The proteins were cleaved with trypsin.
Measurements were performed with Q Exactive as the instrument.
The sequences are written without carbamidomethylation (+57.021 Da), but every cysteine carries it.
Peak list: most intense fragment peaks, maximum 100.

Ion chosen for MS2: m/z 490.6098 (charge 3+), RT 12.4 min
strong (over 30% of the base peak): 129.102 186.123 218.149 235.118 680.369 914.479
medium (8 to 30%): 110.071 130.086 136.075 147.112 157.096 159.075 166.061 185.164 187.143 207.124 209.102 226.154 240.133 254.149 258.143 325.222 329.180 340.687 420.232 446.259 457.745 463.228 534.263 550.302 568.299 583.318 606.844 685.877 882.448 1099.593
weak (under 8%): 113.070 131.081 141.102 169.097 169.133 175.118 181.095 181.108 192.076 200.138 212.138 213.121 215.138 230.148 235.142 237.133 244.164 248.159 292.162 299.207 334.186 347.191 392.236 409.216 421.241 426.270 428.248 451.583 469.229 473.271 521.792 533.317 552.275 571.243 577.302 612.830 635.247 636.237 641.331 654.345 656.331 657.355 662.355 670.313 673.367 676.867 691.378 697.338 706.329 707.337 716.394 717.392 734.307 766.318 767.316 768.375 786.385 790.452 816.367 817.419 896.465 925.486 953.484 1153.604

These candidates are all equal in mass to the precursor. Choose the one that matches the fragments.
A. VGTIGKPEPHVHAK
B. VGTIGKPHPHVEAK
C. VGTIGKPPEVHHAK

The peptide is VGTIGKPHPHVEAK (B).

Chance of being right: 99%
Annotation: {"H immonium": 110.071, "a2": 129.102, "y1-NH3": 130.086, "int GT-CO": 131.081, "y1": 147.112, "b2": 157.096, "int GT": 159.075, "int GK": 186.123, "int TI-CO": 187.143, "y2-H2O": 200.138, "int PH-CO": 207.124, "int TI": 215.138, "y2": 218.149, "int KP": 226.154, "a3": 230.148, "int PH": 235.118, "int HV": 237.133, "b3-H2O": 240.133, "b3": 258.143, "y5++": 292.162, "int IGK": 299.207, "y3-H2O": 329.180, "int PHV": 334.186, "y6++": 340.687, "y3": 347.191, "y7++": 409.216, "int GKPH": 420.232, "b5": 428.248, "y4": 446.259, "y8++": 457.745, "int PHVE": 463.228, "int PHPH": 469.229, "y9++": 521.792, "int PHVEA": 534.263, "y10++": 550.302, "int PHPHV": 568.299, "y5": 583.318, "y11++": 606.844, "b13++": 662.355, "y13-H2O++": 676.867, "y6": 680.369, "y13++": 685.877, "int PHPHVE": 697.338, "b8": 790.452, "y7": 817.419, "y8-H2O": 896.465, "y8": 914.479, "y10": 1099.593}